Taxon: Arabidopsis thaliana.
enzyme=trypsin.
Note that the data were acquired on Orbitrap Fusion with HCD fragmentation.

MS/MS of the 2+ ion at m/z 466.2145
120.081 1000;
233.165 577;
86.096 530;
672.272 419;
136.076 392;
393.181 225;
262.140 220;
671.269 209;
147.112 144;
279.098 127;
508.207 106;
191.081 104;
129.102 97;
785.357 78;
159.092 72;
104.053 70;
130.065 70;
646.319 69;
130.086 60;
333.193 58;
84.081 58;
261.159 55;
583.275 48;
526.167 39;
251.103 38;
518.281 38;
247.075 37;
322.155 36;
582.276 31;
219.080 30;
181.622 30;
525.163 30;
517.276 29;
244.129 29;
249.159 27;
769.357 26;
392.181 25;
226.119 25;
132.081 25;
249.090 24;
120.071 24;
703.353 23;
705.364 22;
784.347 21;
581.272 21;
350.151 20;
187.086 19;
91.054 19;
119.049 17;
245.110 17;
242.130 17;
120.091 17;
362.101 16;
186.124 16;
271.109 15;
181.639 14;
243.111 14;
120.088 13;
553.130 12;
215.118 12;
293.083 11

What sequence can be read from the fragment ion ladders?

Precursor record: m/z 466.2145 | charge 2+ | neutral mass 930.414 Da.

y-ion series, C-terminus onward, starting at 19.018 (water plus a proton):
y1 147.112: +128.094 = K
y2 262.140: +115.028 = D
y3 393.181: +131.041 = M
y4 508.207: +115.026 = D
y5 671.269: +163.062 = Y
y6 784.347: +113.078 = L/I
Gap from the last y ion to MH+: 147.07 = F

FIYDMDK, calculated mass 930.416 Da, is the peptide that was matched. The mass differences alone cannot distinguish L from I.

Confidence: 99%
Fragment assignments: {"147.112": "y1", "262.140": "y2", "393.181": "y3", "508.207": "y4", "671.269": "y5", "784.347": "y6", "261.159": "b2", "129.102": "y1-H2O", "130.086": "y1-NH3", "244.129": "y2-H2O", "245.110": "y2-NH3", "233.165": "a2", "219.080": "internal-DM-CO", "247.075": "internal-DM", "251.103": "internal-YD-CO", "279.098": "internal-YD", "362.101": "internal-DMD", "392.181": "internal-IYD", "525.163": "internal-YDMD", "84.081": "imm(K-NH3)", "86.096": "imm(L/I)", "104.053": "imm(M)", "120.081": "imm(F)", "136.076": "imm(Y)"}